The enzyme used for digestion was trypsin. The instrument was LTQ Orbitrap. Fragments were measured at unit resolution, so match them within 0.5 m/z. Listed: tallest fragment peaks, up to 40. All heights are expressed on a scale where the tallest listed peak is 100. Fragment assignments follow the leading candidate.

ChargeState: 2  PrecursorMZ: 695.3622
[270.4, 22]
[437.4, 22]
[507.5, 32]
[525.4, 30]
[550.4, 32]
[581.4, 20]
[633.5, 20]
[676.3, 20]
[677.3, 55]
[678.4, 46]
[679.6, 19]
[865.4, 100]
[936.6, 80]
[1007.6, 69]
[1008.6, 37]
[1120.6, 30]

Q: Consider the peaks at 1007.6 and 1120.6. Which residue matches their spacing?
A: The gap amounts to 113.0; the matching residue is leucine or isoleucine (L/I) at residue mass 113.1.

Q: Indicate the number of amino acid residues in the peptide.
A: 12 amino acid residues.

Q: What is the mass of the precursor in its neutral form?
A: M = (m/z − 1.00728) × 2 = 1388.710 Da.

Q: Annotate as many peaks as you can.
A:
* 270.4 = b3
* 437.4 = b5-NH3
* 507.5 = b6-H2O
* 525.4 = b6
* 550.4 = y4
* 865.4 = y6
* 936.6 = y7
* 1007.6 = y8
* 1008.6 = y8 iso1
* 1120.6 = y9

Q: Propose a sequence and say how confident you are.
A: TPALAAWEDLFR
Probability: 0.99

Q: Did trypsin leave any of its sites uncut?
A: No missed cleavages.

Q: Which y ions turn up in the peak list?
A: y4, y6, y7, y8 and y9.